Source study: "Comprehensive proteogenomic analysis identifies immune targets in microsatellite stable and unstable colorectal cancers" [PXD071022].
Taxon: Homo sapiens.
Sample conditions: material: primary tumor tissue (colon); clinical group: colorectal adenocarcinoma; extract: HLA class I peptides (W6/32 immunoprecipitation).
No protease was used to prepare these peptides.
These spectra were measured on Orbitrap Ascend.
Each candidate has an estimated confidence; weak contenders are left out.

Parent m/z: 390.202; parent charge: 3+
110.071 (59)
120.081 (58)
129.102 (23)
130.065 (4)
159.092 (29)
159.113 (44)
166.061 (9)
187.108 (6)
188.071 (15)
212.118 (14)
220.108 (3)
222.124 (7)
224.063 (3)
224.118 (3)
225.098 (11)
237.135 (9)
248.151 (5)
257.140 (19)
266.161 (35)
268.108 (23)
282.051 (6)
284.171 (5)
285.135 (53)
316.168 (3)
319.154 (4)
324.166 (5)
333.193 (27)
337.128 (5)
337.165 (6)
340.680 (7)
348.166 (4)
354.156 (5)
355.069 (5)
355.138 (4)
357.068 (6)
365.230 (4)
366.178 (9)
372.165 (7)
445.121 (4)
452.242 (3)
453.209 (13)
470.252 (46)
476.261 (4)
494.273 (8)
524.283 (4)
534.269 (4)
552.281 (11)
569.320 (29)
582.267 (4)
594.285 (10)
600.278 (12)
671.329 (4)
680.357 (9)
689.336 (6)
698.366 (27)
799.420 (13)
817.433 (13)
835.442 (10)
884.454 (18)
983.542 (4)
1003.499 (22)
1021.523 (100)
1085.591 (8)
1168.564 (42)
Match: FHSVEVHKW 0.99
Formula: C56H77N15O13; Calculated monoisotopic mass: 1167.5825 Da; Matched intensity: 66%; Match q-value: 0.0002; From protein: Protein Aster-A (GRAMD1A, Q96CP6); Protein positions: 673-681; Precursor neutral mass: 1167.584 Da; Stretches of unproven order: K8-W9
Ions assigned:
1021.52  y8+
110.07  immonium H
120.08  immonium F
285.14  b2+
470.25  y3+
159.11  internal SV-CO
266.16  internal HK
569.32  y4+
159.09  immonium W
698.37  y5+
333.19  y2+
257.14  a2+
453.21  internal HSVE
600.28  b5+
225.10  internal HS
680.36  y5-H2O+
237.14  internal VH
366.18  internal EVH
494.27  internal EVHK
340.68  y5-H2O++
372.17  b3+
187.11  internal SV
354.16  b3-H2O+
324.17  internal HSV
365.23  internal VHK
582.27  b5-H2O+
348.17  internal EVH-H2O
316.17  y2-NH3+
452.24  y3-H2O+